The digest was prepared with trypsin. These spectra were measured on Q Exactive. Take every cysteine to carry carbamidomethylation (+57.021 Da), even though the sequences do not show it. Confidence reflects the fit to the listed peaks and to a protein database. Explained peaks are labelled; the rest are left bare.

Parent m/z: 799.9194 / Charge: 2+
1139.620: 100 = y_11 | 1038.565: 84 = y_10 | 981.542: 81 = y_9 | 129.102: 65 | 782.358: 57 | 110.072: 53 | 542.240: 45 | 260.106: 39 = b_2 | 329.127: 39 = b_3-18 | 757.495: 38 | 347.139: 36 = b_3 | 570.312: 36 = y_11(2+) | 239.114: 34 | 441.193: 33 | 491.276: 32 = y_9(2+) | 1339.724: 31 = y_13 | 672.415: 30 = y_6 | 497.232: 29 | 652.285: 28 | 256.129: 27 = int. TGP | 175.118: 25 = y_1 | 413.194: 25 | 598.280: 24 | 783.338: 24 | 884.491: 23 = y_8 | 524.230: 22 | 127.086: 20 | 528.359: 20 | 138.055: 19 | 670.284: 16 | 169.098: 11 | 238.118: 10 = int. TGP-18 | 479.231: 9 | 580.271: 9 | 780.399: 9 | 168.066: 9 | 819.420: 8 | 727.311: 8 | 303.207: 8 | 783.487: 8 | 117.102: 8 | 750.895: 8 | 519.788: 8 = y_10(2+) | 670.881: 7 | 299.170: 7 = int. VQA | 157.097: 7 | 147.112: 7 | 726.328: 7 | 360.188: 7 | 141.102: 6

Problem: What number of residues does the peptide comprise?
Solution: It contains 15 residues.

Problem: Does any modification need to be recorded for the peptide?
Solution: None to report.

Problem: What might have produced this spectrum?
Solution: VCSITGPPDKVQAAR
Estimated probability: 99%

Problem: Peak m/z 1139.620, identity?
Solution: The peak at m/z 1139.620 comes from y_11, that is, the last 11 residues (TGPPDKVQAAR), charge 1+.

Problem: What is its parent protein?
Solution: K Homology domain-containing protein (DPMN_166888, A0A9D4EXT1), residues 374 to 388; the same sequence is also encoded elsewhere (other genes: 1).